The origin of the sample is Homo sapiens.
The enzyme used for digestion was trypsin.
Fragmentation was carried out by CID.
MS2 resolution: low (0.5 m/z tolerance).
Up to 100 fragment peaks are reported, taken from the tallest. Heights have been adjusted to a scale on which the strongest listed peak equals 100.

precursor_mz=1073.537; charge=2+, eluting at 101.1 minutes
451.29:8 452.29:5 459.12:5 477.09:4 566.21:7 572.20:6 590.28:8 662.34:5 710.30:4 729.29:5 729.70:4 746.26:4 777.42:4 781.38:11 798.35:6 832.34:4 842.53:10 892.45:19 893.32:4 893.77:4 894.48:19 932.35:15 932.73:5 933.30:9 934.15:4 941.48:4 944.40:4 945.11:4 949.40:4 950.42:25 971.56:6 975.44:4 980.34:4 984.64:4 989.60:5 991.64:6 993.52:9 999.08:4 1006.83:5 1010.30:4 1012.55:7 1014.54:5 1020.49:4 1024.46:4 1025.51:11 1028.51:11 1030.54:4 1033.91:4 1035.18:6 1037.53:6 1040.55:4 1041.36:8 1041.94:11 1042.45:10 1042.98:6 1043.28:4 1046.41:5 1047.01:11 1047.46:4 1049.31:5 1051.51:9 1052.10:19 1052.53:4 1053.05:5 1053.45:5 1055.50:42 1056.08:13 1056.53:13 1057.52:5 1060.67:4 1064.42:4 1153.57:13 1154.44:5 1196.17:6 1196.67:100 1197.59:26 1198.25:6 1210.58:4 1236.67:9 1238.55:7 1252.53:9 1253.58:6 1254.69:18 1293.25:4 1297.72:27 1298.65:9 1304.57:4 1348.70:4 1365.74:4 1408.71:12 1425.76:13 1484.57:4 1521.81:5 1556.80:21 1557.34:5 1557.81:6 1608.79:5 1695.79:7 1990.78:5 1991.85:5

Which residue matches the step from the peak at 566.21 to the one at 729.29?
The gap equals 163.08 and corresponds to tyrosine (Y), which has a residue mass of 163.06.

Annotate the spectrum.
451.29 y1 +K[TMTpro], 566.21 y2 +D, 729.29 y3 +Y, 842.53 y4 +L, 971.56 y5 +E, 1028.51 y6 +G, 1196.67 y8 +PA, 1297.72 y9 +T, 1425.76 y10 +Q, 1556.80 y11 +M, 477.09 b4, 590.28 b5 +I, 950.42 b8 +MQT, 1047.46 b9 +P, 1304.57 b12 +AGE, 1695.79 b15 +LYD, 1408.71 y10-17, 459.12 b4-18, 572.20 b5-18, 832.34 b7-17, 932.35 b8-18, 1030.54 b9-17, 1197.59 y8 M+1, 1298.65 y9 M+1

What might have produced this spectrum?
{"EEFAIMQTPAGELYDK[TMTpro]": "high"}